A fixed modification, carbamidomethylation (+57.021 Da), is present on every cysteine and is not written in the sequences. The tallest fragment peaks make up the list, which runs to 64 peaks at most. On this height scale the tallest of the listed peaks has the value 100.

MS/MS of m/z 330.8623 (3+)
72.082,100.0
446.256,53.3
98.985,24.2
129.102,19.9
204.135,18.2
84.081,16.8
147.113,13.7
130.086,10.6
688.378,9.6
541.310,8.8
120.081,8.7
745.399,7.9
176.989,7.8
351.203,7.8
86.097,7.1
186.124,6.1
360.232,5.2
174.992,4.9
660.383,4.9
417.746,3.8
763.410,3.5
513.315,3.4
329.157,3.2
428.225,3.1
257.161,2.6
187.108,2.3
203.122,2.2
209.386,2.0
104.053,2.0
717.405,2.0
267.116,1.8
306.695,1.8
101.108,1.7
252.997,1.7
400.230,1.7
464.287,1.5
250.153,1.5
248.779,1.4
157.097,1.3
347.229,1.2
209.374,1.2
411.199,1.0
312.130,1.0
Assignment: VGDRVLFGK - 0.99
Mods: none; Precursor mass error: -0.7 ppm; Explained intensity: 75%; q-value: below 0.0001; Measured neutral mass: 989.565 Da
Interpreted peaks: 72.082 is V immonium, 84.081 is K-NH3 immonium, 86.097 is L/I immonium, 101.108 is K immonium, 120.081 is F immonium, 129.102 is a2, 130.086 is y1-NH3, 147.113 is y1, 157.097 is b2, 186.124 is y2-H2O, 187.108 is y2-NH3, 204.135 is y2, 329.157 is int GDR, 351.203 is y3, 360.232 is y6^2, 400.230 is a4, 411.199 is b4-NH3, 417.746 is y7^2, 428.225 is b4, 446.256 is y8^2, 464.287 is y4

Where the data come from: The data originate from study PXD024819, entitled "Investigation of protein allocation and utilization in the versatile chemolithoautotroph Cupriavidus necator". The sample comes from Cupriavidus necator H16. Conditions of this sample: strain: H16 (DSM 428); genome: GCA_000009285.2; material: whole cells; setting: chemostat steady state; medium: minimal medium, ammonium limitation (fructose carbon source); dilution rate: 0.20 per hour. Cleaved with trypsin. Spectra were acquired by HCD fragmentation; the instrument was Q Exactive HF.